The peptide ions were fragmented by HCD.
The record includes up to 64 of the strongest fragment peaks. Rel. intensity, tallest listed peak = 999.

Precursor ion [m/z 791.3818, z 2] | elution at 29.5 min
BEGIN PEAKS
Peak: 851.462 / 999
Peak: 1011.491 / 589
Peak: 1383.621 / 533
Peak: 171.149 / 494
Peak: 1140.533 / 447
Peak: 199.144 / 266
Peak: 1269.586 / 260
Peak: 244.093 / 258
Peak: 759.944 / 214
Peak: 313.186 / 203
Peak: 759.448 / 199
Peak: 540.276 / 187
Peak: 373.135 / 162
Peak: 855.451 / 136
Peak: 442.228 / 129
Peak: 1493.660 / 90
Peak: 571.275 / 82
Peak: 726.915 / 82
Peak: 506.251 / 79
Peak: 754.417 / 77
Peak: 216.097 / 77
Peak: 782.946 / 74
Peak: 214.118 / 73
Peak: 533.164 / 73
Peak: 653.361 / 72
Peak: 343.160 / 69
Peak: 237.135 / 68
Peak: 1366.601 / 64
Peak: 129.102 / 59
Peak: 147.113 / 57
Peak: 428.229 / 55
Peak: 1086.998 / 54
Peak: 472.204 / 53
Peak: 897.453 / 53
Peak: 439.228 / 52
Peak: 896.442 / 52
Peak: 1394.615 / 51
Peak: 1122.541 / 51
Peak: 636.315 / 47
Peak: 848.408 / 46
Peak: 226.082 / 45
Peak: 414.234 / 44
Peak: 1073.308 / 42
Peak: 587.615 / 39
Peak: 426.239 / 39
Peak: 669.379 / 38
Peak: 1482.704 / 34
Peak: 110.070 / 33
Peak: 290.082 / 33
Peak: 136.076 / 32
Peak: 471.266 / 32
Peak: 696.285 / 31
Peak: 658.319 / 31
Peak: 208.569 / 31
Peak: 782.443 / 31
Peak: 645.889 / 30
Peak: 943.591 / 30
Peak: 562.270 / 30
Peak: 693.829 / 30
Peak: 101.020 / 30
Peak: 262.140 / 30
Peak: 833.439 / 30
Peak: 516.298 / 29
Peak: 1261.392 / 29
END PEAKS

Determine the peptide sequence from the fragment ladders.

Neutral precursor mass: 1580.749 Da, from m/z 791.3818 at charge 2+.

From a start of water plus a proton (19.018), the y ions read from the C-terminal end:
y(n) 439.228: +420.210 = an unresolved gap
y(n) 540.276: +101.048 = T
y(n) 653.361: +113.085 = L/I
y(n) 754.417: +101.056 = T
y(n) 851.462: +97.045 = P
y(n) 1011.491: +160.029 = C(+57.02)
y(n) 1140.533: +129.042 = E
y(n) 1269.586: +129.053 = E
y(n) 1383.621: +114.035 = N
y(n) 1482.704: +99.083 = V
From the final y ion to the full peptide (MH+): 99.05 = V

b-ion series, N-terminus onward, starting at 1.007 (a proton):
b2 199.144: +198.137 = a mass that would fit V + V
b3 313.186: +114.042 = N
b4 442.228: +129.042 = E
b5 571.275: +129.047 = E

The steps fix VVNEEC[+57.0215]PTLT[420.210], where a mass stands for residues that they leave open. Mass does not tell L from I, so L stands for either.

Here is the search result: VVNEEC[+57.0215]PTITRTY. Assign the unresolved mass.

RTY accounts for the 420.210 gap (calc. 420.212).
Its calculated mass is 1580.750 Da, and the precursor gives 1580.749.

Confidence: confident
Fragment assignments: 136.076 = Imm-Y, 171.149 = a2, 199.144 = b2, 214.118 = internal VN, 216.097 = internal NE-CO, 226.082 = internal NE-H2O, 244.093 = internal NE, 290.082 = internal EC[+57.0215], 313.186 = b3, 343.160 = internal VNE, 373.135 = internal NEE, 414.234 = a4, 426.239 = y7++, 439.228 = y3, 442.228 = b4, 472.204 = internal VNEE, 506.251 = y8++, 533.164 = internal NEEC[+57.0215], 540.276 = y4, 571.275 = b5, 653.361 = y5, 754.417 = y6, 833.439 = y7-H2O, 851.462 = y7, 1011.491 = y8, 1122.541 = y9-H2O, 1140.533 = y9, 1269.586 = y10, 1366.601 = y11-NH3, 1383.621 = y11, 1482.704 = y12